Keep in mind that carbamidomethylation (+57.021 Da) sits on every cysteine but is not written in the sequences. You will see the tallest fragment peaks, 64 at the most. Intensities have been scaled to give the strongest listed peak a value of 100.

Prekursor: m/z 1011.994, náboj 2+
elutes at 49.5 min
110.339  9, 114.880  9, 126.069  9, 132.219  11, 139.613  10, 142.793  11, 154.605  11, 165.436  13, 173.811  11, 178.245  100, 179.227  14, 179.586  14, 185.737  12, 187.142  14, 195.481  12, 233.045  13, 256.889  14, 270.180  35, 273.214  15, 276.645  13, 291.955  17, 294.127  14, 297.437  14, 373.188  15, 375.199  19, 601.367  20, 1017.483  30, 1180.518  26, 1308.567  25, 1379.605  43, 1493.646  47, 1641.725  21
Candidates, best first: {"LGVLFNAQM[+31.9898]GDEDLLAER": "40%", "none of these": "60%"}
Matched peaks: y13 at 1493.646; y12 at 1379.605; b3 at 270.180; y9 at 1017.483; y10 at 1180.518; y11 at 1308.567; y5 at 601.367; y3 at 375.199

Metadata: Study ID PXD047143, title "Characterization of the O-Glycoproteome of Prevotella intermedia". In terms of species, the sample is from Prevotella intermedia ATCC 25611 = DSM 20706. Conditions of this sample: strain: ATCC 25611. Cleavage enzyme: trypsin. Spectrometer: Orbitrap Fusion Lumos.